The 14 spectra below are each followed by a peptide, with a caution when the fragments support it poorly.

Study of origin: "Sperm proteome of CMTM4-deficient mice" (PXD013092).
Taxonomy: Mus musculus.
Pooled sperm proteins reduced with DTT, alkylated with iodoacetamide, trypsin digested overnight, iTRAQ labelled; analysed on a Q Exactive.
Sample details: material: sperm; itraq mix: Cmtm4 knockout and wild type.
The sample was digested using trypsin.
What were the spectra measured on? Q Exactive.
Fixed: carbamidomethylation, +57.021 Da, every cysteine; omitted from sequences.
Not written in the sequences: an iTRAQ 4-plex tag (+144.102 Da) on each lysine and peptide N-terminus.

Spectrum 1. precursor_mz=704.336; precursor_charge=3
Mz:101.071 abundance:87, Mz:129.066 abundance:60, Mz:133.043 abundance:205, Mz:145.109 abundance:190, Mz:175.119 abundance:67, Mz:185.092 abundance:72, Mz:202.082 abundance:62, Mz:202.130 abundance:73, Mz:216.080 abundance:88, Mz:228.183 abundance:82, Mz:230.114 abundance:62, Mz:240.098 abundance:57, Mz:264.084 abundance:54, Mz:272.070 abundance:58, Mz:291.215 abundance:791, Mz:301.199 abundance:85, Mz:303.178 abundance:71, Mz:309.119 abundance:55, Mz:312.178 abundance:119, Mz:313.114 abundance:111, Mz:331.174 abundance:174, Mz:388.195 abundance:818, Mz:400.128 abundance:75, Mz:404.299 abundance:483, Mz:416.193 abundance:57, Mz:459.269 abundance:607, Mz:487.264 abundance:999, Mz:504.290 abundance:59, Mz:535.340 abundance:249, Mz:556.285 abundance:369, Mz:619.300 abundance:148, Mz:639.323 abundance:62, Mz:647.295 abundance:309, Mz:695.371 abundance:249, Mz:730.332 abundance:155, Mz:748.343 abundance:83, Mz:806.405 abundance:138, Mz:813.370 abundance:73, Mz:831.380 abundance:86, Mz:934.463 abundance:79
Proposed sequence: GEGVCTT[-18.0106]QNSQQCMLK
Probability: 0.80
Competing matches: GEGVCT[-18.0106]TQNSQQCMLK 0.10
Taxon: Mus musculus; Precursor neutral mass: 2109.986 Da
Ions assigned under the best match: Q immonium (101.071); C(cam) immonium (133.043); cleaved tag (145.109); internal TT[-18.0106] (185.092); internal NS (202.082); b_1+ (202.130); y_1+ (291.215); a_2+ (303.178); b_2+ (331.174); b_3+ (388.195); y_2+ (404.299); a_4+ (459.269); b_4+ (487.264); y_3+ (535.340); a_5+ (619.300); b_5+ (647.295); y_4+ (695.371); b_6-H2O+ (730.332); b_6+ (748.343); y_5-NH3+ (806.405); b_7-H2O+ (813.370); b_7+ (831.380); y_6-NH3+ (934.463)

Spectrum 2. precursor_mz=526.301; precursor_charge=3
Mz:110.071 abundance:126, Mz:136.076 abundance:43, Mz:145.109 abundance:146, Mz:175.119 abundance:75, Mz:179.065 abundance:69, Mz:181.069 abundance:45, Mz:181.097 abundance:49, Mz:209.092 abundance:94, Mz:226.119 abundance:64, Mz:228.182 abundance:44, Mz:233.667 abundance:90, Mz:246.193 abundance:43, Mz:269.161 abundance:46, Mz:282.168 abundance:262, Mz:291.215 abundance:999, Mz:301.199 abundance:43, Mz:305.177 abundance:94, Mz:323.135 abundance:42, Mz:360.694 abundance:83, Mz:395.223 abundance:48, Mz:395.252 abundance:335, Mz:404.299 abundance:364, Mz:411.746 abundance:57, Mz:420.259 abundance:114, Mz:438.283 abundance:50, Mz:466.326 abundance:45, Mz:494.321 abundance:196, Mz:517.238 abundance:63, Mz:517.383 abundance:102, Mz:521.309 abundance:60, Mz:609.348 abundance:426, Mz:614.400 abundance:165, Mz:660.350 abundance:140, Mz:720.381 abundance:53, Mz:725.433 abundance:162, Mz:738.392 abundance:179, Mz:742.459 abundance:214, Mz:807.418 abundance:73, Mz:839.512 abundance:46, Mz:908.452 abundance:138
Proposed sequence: HLVDEPQN[-17.0265]LIK
Probability: 0.70
Competing matches: HLVDEPQ[-17.0265]NLIK 0.05; another sequence or form 0.25
Precursor neutral mass: 1575.881 Da
Ions assigned under the best match: H immonium (110.071); cleaved tag (145.109); internal PQ (226.119); b_1+ (282.168); y_1+ (291.215); b_4++ (305.177); internal PQN[-17.0265] (323.135); b_5-H2O++ (360.694); b_2+ (395.252); y_2+ (404.299); y_6-NH3++ (411.746); y_6++ (420.259); a_3+ (466.326); b_3+ (494.321); y_3+ (517.383); b_4+ (609.348); y_4+ (614.400); b_5-H2O+ (720.381); y_5-NH3+ (725.433); b_5+ (738.392); y_5+ (742.459); y_6+ (839.512)

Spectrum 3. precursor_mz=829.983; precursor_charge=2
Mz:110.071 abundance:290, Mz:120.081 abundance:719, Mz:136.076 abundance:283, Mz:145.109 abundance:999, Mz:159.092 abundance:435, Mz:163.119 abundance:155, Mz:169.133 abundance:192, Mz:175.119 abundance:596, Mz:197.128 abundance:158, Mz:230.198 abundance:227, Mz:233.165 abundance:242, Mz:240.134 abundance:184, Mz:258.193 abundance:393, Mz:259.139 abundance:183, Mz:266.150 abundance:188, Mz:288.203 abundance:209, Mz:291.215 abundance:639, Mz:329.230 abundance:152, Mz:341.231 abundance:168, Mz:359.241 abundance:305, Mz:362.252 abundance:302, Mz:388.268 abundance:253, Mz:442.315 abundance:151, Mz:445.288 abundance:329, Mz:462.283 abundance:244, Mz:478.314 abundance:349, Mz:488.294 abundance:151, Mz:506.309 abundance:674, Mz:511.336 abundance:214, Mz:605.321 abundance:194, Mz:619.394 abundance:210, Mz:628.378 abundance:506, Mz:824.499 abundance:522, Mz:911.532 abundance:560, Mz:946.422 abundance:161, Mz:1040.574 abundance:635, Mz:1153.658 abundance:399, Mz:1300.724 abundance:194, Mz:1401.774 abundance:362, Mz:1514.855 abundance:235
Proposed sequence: ITFIESPVS[-18.0106]AVITR
Probability: 0.70
Competing matches: ITFIESPVSAVIT[-18.0106]R 0.15; another sequence or form 0.15
Taxon: Mus musculus; Precursor neutral mass: 1657.951 Da
Ions assigned under the best match: F immonium (120.081); cleaved tag (145.109); internal PV-CO (169.133); y_1+ (175.119); internal PV (197.128); a_1+ (230.198); internal VS[-18.0106]A (240.134); b_1+ (258.193); y_2-NH3+ (259.139); internal PVS[-18.0106] (266.150); b_2-H2O+ (341.231); b_2+ (359.241); a_3+ (478.314); b_3-H2O+ (488.294); b_3+ (506.309); b_4+ (619.394); y_6+ (628.378); y_8+ (824.499); y_9+ (911.532); y_10+ (1040.574); y_11+ (1153.658); y_12+ (1300.724); y_13+ (1401.774)

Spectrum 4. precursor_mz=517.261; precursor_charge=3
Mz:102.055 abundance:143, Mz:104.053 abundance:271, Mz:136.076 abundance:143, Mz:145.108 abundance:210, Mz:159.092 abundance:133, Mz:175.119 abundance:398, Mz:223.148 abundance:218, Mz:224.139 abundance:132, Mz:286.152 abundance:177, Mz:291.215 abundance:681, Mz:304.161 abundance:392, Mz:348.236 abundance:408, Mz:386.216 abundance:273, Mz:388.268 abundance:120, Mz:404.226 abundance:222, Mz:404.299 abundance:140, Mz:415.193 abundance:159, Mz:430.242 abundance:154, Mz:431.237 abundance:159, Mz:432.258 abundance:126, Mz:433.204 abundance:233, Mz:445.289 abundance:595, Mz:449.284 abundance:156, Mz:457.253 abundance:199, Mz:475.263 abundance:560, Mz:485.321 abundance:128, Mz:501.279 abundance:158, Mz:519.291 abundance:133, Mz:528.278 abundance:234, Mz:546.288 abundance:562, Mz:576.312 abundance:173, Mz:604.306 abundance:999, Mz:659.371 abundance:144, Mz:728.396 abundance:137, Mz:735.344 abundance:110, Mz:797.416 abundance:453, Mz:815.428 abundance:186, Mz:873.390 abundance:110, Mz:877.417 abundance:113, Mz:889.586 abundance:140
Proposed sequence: TGTAEMSS[-18.0106]ILEER
Probability: 0.85
Competing matches: TGTAEMS[-18.0106]SILEER 0.05
Formula: C61[13C]3H108N17[15N]O24S; Matched intensity: 62%; Taxon: Mus musculus; Precursor neutral mass: 1548.761 Da
Ions assigned under the best match: E immonium (102.055); M immonium (104.053); cleaved tag (145.108); y_1+ (175.119); y_2-H2O+ (286.152); y_2+ (304.161); b_3-H2O+ (386.216); b_3+ (404.226); y_3-H2O+ (415.193); y_3+ (433.204); b_4-H2O+ (457.253); b_4+ (475.263); y_4-H2O+ (528.278); y_4+ (546.288); a_5+ (576.312); b_5+ (604.306); y_5+ (659.371); y_6+ (728.396); b_6+ (735.344); y_7-H2O+ (797.416); y_7+ (815.428); b_8-H2O+ (873.390)

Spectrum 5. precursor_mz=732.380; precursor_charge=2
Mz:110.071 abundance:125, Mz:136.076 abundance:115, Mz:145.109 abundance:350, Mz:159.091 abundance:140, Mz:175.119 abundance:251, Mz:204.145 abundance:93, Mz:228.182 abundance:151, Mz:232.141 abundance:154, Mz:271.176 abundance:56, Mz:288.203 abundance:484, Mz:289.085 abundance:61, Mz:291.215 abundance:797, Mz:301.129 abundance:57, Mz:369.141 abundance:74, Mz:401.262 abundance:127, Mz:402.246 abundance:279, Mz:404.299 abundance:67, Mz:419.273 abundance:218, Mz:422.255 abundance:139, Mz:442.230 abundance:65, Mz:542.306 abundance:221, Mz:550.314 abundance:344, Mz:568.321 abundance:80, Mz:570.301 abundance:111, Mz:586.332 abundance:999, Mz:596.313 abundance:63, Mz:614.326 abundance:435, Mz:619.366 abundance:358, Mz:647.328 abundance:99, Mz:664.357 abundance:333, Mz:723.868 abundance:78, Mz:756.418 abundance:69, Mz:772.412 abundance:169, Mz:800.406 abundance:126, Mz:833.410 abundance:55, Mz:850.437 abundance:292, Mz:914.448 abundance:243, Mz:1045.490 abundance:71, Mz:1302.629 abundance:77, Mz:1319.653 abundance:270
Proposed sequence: SADT[-18.0106]LWNMQK
Probability: 0.45
Competing matches: SAD[-18.0106]TLWNMQK 0.40; another sequence or form 0.15
Taxon: Mus musculus; Precursor neutral mass: 1462.745 Da
Ions assigned under the best match: cleaved tag (145.109); W immonium (159.091); a_1+ (204.145); b_1+ (232.141); y_1+ (291.215); internal WN (301.129); y_2-H2O+ (401.262); y_2-NH3+ (402.246); y_2+ (419.273); y_3+ (550.314); a_5+ (586.332); b_5-H2O+ (596.313); b_5+ (614.326); y_4-NH3+ (647.328); y_4+ (664.357); precursor-NH3++ (723.868); a_6+ (772.412); b_6+ (800.406); y_5-NH3+ (833.410); y_5+ (850.437); b_7+ (914.448); b_8+ (1045.490)

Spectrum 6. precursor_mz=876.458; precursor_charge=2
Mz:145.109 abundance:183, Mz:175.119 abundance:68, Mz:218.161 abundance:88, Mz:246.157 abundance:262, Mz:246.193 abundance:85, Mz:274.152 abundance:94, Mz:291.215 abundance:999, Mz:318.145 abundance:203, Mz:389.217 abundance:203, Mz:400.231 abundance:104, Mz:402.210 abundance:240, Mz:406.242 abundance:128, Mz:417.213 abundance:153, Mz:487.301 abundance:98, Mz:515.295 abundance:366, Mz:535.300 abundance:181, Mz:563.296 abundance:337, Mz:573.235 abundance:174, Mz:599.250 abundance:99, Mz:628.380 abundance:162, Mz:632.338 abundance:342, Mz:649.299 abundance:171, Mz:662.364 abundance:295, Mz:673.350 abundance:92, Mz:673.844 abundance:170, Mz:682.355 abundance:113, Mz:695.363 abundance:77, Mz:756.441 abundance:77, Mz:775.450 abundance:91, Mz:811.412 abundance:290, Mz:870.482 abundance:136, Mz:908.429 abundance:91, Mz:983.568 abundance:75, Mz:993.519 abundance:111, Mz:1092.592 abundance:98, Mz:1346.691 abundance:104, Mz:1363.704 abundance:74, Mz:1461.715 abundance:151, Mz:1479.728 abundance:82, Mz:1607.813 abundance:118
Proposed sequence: EQLIQNLVPEDK + a calcium ion in place of two protons (+37.947 Da) (site open)
Probability: 0.90
Taxon: Mus musculus; Precursor neutral mass: 1750.901 Da
Ions assigned: cleaved tag (145.109); a_1+ (246.157); b_1+ (274.152); y_1+ (291.215); y_2-NH3+ (389.217); b_2+ (402.210); y_2+ (406.242); a_3+ (487.301); b_3+ (515.295); y_3+ (573.235); b_4+ (628.380); b_5+ (756.441); b_6+ (870.482); b_7+ (983.568); b_10+ (1346.691); b_11+ (1461.715)

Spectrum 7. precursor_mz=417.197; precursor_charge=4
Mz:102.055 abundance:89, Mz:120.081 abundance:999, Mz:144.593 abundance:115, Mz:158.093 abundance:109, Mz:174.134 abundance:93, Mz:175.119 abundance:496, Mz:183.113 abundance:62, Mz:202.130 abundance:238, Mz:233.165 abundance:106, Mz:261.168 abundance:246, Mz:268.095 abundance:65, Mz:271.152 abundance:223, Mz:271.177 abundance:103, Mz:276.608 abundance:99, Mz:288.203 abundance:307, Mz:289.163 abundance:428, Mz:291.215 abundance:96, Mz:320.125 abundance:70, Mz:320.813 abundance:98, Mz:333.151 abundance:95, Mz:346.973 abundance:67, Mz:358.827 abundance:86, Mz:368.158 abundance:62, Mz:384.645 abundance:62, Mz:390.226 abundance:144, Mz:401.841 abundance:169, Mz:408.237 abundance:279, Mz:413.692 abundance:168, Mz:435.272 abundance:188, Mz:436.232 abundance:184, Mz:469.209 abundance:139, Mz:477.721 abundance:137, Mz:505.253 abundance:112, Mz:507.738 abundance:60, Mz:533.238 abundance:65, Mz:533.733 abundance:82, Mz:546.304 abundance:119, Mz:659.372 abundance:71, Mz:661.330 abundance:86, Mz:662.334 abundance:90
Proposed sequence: GSFSEQGINEFLR and a calcium ion in place of two protons (+37.947 Da), position not fixed by the fragments
Probability: 0.90
Taxon: Mus musculus; Precursor neutral mass: 1664.759 Da
Ions assigned: E immonium (102.055); F immonium (120.081); y_1-NH3+ (158.093); a_1+ (174.134); y_1+ (175.119); b_1+ (202.130); a_2+ (261.168); b_2-H2O+ (271.152); y_2-NH3+ (271.177); y_2+ (288.203); b_2+ (289.163); a_3+ (408.237); y_3+ (435.272); b_3+ (436.232); b_4-H2O+ (505.253); y_8++ (507.738)

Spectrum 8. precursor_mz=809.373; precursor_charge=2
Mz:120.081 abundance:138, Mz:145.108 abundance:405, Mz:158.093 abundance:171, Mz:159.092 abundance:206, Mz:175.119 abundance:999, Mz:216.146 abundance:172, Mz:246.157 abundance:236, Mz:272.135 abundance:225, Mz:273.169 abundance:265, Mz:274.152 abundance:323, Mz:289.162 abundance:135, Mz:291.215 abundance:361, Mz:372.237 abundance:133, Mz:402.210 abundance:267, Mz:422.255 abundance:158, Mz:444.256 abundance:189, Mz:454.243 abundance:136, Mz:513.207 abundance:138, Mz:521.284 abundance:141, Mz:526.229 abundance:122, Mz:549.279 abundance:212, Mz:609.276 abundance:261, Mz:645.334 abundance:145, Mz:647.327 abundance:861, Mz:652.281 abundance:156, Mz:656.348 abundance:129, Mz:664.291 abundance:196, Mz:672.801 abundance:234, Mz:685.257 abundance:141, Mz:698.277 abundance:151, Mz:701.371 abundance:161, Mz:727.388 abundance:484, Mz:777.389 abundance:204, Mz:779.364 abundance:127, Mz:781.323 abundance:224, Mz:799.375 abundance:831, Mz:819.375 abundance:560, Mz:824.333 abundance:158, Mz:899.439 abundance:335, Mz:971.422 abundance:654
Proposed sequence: EQFLDGDAWTNR + a sodium ion in place of a proton (+21.982 Da) (site open)
Probability: 0.90
Taxon: Mus musculus; Precursor neutral mass: 1616.731 Da
Ions assigned: F immonium (120.081); cleaved tag (145.108); y_1-NH3+ (158.093); W immonium (159.092); y_1+ (175.119); a_1+ (246.157); y_2-NH3+ (272.135); b_1+ (274.152); y_2+ (289.162); b_2+ (402.210); a_3+ (521.284); y_9-H2O++ (526.229); b_3+ (549.279); b_4-NH3+ (645.334); y_5+ (647.327); y_11-NH3++ (664.291); y_11++ (672.801); b_5+ (799.375); y_7+ (819.375); b_7+ (971.422)

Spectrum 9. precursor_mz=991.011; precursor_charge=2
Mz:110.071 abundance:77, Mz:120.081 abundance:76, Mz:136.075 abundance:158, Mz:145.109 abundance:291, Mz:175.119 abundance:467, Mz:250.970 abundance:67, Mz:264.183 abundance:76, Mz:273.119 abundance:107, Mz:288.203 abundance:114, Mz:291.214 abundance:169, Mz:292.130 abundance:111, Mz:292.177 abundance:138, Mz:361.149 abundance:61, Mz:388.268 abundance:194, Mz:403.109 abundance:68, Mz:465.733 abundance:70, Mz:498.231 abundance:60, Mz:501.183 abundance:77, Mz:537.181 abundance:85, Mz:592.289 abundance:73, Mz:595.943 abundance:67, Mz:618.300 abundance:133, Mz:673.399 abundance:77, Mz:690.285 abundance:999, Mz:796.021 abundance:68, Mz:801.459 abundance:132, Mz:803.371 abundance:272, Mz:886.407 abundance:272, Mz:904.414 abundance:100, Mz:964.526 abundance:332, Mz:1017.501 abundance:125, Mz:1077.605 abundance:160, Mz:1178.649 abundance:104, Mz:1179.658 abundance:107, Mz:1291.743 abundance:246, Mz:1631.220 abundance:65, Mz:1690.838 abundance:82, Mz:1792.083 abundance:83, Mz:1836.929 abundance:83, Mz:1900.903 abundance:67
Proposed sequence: FED[-18.0106]GDLTLYQSNAILR
Probability: 0.35
Competing matches: FEDGD[-18.0106]LTLYQSNAILR 0.35; FE[-18.0106]DGDLTLYQSNAILR 0.15
Precursor neutral mass: 1980.007 Da
Ions assigned under the best match: F immonium (120.081); Y immonium (136.075); cleaved tag (145.109); y_1+ (175.119); a_1+ (264.183); internal SNA (273.119); y_2+ (288.203); internal YQ (292.130); b_1+ (292.177); y_6+ (673.399); b_5+ (690.285); y_7+ (801.459); b_6+ (803.371); b_7-H2O+ (886.407); b_7+ (904.414); y_8+ (964.526); b_8+ (1017.501); y_9+ (1077.605); y_10+ (1178.649); y_10+ 13C (1179.658); y_11+ (1291.743)

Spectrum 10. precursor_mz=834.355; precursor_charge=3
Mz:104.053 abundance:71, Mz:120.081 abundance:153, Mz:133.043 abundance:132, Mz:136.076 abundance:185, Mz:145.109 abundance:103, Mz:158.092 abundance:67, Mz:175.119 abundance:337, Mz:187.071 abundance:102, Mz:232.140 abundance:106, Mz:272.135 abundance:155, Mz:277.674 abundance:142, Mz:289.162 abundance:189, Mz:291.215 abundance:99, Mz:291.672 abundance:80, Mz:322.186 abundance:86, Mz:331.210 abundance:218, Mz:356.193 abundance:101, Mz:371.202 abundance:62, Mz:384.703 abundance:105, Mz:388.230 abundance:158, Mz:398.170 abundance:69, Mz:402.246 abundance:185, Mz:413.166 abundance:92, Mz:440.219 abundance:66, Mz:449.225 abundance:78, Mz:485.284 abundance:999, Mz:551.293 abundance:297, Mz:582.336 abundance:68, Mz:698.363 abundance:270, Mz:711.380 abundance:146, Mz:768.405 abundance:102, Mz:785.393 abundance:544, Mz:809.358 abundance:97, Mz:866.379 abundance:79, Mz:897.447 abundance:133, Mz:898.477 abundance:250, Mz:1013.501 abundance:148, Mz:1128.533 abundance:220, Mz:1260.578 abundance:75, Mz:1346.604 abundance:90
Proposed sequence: SVAT[+79.9663]PEGECSMDDLSFYVNR
Probability: 0.99
Formula: C99[13C]3H158N26[15N]O40PS2; Matched intensity: 87%; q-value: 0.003; Taxon: Mus musculus; Precursor neutral mass: 2500.043 Da
Ions assigned: M immonium (104.053); F immonium (120.081); C(cam) immonium (133.043); Y immonium (136.076); cleaved tag (145.109); y_1-NH3+ (158.092); y_1+ (175.119); internal EG (187.071); b_1+ (232.140); y_2-NH3+ (272.135); y_2+ (289.162); b_2+ (331.210); y_3-NH3+ (371.202); y_3+ (388.230); internal SFY (398.170); b_3+ (402.246); internal PEGE (413.166); b_4-H3PO4+ (485.284); y_4+ (551.293); b_5-H3PO4+ (582.336); y_5+ (698.363); b_6-H3PO4+ (711.380); b_7-H3PO4+ (768.405); y_6+ (785.393); b_6+ (809.358); b_7+ (866.379); b_8-H3PO4+ (897.447); y_7+ (898.477); y_8+ (1013.501); y_9+ (1128.533); y_11+ (1346.604)

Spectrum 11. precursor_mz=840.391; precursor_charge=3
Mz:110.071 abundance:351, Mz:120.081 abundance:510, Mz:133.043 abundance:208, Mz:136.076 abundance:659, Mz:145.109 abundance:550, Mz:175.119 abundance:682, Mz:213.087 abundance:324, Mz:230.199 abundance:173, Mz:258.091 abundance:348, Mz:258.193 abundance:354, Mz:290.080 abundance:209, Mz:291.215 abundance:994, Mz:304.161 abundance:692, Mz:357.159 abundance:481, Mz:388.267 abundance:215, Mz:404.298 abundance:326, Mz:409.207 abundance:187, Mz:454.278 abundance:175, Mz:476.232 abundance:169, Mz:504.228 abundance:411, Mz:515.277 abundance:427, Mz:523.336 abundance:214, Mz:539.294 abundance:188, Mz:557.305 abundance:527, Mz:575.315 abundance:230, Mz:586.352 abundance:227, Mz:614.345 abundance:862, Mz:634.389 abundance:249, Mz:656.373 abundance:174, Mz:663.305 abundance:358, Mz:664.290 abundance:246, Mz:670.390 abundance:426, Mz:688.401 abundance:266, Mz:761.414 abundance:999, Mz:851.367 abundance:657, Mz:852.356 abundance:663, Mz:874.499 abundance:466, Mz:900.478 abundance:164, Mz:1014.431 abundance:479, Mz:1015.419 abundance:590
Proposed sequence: LPCVFICENNLYGMGTSNER picked at isotope +1
Probability: 0.50
Competing matches: LPCVFICENNLYGMGTSN[+0.9840]ER 0.15; LPCVFICEN[+0.9840]NLYGMGTSNER 0.15; LPCVFICENN[+0.9840]LYGMGTSNER 0.05
Taxon: Mus musculus; Precursor neutral mass: 2518.151 Da (M+1 peak)
Ions assigned under the best match: F immonium (120.081); C(cam) immonium (133.043); Y immonium (136.076); cleaved tag (145.109); y_1+ (175.119); a_1+ (230.199); internal PC (258.091); b_1+ (258.193); internal CE (290.080); y_2+ (304.161); internal PCV (357.159); internal PCVF (504.228); b_3+ (515.277); a_4+ (586.352); b_4+ (614.345); y_6+ (663.305); b_5+ (761.414); y_8+ (851.367); b_6+ (874.499); y_9+ (1014.431)

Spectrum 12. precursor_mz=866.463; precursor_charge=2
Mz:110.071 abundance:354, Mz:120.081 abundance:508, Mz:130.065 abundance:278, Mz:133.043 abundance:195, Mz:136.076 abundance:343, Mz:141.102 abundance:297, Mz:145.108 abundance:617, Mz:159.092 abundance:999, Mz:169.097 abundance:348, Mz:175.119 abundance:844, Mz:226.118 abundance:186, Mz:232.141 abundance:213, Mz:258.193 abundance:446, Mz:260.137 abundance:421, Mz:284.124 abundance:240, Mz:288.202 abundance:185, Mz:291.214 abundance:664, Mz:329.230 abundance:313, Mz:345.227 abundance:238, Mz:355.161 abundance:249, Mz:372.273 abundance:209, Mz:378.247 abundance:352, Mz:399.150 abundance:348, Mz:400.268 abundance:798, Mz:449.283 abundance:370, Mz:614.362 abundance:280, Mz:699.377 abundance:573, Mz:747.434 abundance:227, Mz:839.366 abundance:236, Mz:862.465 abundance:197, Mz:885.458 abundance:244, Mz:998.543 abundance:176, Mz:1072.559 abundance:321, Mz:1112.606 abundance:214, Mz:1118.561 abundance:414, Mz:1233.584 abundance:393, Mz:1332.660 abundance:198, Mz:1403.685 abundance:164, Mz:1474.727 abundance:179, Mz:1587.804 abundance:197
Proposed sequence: LAAVDATMNQVLAS[+27.9949]R
Probability: 0.25
Competing matches: LAAVDAT[+27.9949]MNQVLASR 0.10; another sequence or form 0.65
Precursor neutral mass: 1730.911 Da
Ions assigned under the best match: cleaved tag (145.108); y_1+ (175.119); b_1+ (258.193); b_2+ (329.230); a_3+ (372.273); b_3+ (400.268); b_5+ (614.362); y_10+ (1118.561); y_11+ (1233.584); y_12+ (1332.660); y_13+ (1403.685); y_14+ (1474.727)

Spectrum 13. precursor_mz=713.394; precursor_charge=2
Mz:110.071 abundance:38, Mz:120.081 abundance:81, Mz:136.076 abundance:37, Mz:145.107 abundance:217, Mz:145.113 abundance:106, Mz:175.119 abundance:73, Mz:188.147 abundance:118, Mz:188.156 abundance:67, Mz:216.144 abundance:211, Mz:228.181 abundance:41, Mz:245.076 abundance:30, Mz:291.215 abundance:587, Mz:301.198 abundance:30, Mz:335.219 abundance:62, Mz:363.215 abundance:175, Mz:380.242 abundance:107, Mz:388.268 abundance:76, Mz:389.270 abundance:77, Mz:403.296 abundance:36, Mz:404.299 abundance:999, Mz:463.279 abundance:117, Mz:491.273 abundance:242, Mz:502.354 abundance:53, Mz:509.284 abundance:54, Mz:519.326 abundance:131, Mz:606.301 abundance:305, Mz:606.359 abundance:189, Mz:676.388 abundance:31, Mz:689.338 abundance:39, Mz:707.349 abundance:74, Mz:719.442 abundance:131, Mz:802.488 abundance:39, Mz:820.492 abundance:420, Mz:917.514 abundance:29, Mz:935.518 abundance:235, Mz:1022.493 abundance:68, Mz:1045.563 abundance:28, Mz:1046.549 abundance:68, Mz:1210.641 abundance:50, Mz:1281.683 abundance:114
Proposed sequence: AFQN[+0.9840]TLSDLK
Probability: 0.99
Formula: C58[13C]6H104N14[15N]2O20; Matched intensity: 76%; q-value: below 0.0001; Precursor neutral mass: 1424.773 Da
Ions assigned: F immonium (120.081); b_1+ (216.144); y_1+ (291.215); a_2+ (335.219); b_2+ (363.215); y_2+ (404.299); a_3+ (463.279); b_3+ (491.273); y_3+ (519.326); b_4+ (606.301); y_4+ (606.359); b_5-H2O+ (689.338); b_5+ (707.349); y_5+ (719.442); y_6+ (820.492); y_7-H2O+ (917.514); y_7+ (935.518); b_8+ (1022.493); y_8-H2O+ (1045.563); y_8-NH3+ (1046.549); y_9+ (1210.641)

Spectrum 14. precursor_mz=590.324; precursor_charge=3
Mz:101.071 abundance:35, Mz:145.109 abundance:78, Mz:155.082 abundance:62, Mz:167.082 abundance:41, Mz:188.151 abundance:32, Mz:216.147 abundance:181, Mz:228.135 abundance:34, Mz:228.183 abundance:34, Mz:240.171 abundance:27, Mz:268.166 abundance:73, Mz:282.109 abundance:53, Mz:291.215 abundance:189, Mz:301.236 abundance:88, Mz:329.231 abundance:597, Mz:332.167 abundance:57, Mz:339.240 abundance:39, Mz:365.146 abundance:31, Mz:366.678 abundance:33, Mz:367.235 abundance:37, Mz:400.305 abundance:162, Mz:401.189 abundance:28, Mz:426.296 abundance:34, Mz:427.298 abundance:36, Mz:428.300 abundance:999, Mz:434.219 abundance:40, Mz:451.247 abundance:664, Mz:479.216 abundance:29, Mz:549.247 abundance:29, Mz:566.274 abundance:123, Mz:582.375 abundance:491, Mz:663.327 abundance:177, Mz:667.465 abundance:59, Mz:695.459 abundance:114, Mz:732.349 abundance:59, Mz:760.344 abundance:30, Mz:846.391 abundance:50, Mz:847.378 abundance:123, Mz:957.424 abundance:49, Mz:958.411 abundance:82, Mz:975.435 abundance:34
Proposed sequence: AIVPGIVQN[-17.0265]SPDCK
Probability: 0.60
Competing matches: AIVPGIVQ[-17.0265]NSPDCK 0.10; another sequence or form 0.30
Precursor neutral mass: 1767.950 Da
Ions assigned under the best match: Q immonium (101.071); cleaved tag (145.109); internal PG (155.082); a_1+ (188.151); b_1+ (216.147); internal VQ (228.135); internal PGI (268.166); internal N[-17.0265]SP (282.109); y_1+ (291.215); a_2+ (301.236); b_2+ (329.231); y_4++ (332.167); y_5-H2O++ (366.678); internal IVPG (367.235); a_3+ (400.305); b_3+ (428.300); y_2-NH3+ (434.219); y_2+ (451.247); y_7-H2O++ (479.216); y_3-NH3+ (549.247); y_3+ (566.274); b_5+ (582.375); y_4+ (663.327); a_6+ (667.465); b_6+ (695.459); y_5-H2O+ (732.349); y_6+ (847.378); y_7-H2O+ (957.424); y_7-NH3+ (958.411); y_7+ (975.435)